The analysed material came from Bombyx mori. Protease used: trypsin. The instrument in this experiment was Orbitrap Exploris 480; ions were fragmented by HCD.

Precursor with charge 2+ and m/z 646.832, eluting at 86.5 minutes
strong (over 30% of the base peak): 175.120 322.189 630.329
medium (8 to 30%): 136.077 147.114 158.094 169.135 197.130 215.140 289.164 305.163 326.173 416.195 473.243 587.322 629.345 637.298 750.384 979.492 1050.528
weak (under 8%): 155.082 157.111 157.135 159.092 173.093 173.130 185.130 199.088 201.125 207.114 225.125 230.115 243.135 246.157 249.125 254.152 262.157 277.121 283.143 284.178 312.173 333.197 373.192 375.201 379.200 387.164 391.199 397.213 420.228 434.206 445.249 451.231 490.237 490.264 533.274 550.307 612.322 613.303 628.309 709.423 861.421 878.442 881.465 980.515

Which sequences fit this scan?
ELATQIFDEAR (99%)

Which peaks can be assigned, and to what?
175.120 = y_1, 215.140 = a_2, 158.094 = y_1-NH3, 637.298 = y_5, 750.384 = y_6, 1050.528 = y_9, 979.492 = y_8, 878.442 = y_7, 243.135 = b_2, 375.201 = y_3, 246.157 = y_2, 861.421 = y_7-NH3, 157.111 = y_1-H2O, 225.125 = b_2-H2O, 397.213 = b_4-H2O

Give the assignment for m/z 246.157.
m/z 246.157 is labelled y_2, which refers to the last 2 residues (AR), charge 1+.

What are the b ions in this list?
b2.

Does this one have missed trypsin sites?
No missed sites.